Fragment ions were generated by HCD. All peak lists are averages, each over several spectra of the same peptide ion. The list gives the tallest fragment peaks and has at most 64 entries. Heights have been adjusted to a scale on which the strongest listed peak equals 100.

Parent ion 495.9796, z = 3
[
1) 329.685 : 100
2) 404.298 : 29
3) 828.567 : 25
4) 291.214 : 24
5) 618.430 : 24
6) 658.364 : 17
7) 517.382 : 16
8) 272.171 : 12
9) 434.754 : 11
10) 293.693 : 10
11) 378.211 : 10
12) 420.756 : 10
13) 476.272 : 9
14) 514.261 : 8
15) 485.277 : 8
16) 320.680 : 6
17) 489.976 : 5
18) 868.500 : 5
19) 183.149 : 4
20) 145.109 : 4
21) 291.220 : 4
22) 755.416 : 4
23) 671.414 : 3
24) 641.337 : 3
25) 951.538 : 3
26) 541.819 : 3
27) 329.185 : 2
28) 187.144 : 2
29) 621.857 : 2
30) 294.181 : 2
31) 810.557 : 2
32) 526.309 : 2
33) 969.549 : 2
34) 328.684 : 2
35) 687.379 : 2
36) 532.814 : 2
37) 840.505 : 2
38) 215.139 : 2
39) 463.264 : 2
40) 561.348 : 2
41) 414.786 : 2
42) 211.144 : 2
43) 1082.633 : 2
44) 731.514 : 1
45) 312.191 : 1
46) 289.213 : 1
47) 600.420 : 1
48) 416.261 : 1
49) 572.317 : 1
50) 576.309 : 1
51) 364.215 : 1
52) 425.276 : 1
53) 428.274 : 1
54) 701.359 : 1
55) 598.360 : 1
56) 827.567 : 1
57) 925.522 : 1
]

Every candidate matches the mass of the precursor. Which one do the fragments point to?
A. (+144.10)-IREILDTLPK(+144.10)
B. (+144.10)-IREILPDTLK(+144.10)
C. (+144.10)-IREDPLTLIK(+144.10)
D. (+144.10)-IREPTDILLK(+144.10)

Answer: C

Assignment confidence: 0.99
Fragment annotation: y1 at 291.214, y2 at 404.298, y3 at 517.382, y4 at 618.430, y5 at 731.514, y6 at 828.567, y6 2+ at 414.786, b3 2+ at 272.171, b4 at 658.364, b4 2+ at 329.685, b5 at 755.416, b5 2+ at 378.211, b6 at 868.500, b6 2+ at 434.754, b7 at 969.549, b7 2+ at 485.277, b8 at 1082.633, b8 2+ at 541.819, b9 2+ at 598.360, y4-H2O at 600.420, y6-H2O at 810.557, b3-NH3 at 526.309, b4-NH3 at 641.337, b4-H2O 2+ at 320.680, b7-H2O at 951.538, b7-H2O 2+ at 476.272, b8-H2O 2+ at 532.814, a6 at 840.505, precursor-H2O 3+ at 489.976, int(PL-CO) at 183.149, int(LT-CO) at 187.144, int(PL) at 211.144, int(LT) at 215.139, int(PLT-H2O) at 294.181, int(PLT) at 312.191, int(PLTL) at 425.276, whole tag at 145.109